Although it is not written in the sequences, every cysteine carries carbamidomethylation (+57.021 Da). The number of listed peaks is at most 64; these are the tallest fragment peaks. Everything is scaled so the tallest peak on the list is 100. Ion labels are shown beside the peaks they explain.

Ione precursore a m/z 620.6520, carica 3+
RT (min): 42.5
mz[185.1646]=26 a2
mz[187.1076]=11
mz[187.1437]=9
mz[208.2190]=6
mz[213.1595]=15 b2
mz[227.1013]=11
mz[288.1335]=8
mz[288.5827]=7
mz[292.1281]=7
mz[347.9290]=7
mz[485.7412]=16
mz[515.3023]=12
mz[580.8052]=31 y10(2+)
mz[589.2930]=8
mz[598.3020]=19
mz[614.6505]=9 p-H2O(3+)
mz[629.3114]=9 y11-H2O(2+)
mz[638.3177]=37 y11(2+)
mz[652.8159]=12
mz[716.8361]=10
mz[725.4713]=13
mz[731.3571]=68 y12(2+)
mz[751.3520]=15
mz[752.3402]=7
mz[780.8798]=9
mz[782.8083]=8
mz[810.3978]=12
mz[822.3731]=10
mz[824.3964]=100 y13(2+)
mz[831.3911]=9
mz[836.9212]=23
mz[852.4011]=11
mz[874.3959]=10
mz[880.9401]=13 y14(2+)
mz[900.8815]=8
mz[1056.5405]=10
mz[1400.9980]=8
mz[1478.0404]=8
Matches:
#1 VLWWDTGLSRDQVER, 90%
Mods: none; Molecular formula: C83H126N24O25; Monoisotopic mass: 1858.9326 Da; Precursor error: +0.8 ppm; Backbone bonds with an ion: 5 of 14; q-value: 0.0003; From protein: NADH dehydrogenase (Ubiquinone)-like protein (CTHT_0048740, G0SB35); Position in protein: 290-304; Protein's organism: Chaetomium thermophilum

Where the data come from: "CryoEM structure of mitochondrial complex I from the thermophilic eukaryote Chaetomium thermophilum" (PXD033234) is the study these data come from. The material is from Thermochaetoides thermophila. The sample was digested using trypsin. Tandem mass spectra were obtained on Orbitrap Fusion Lumos by means of HCD fragmentation.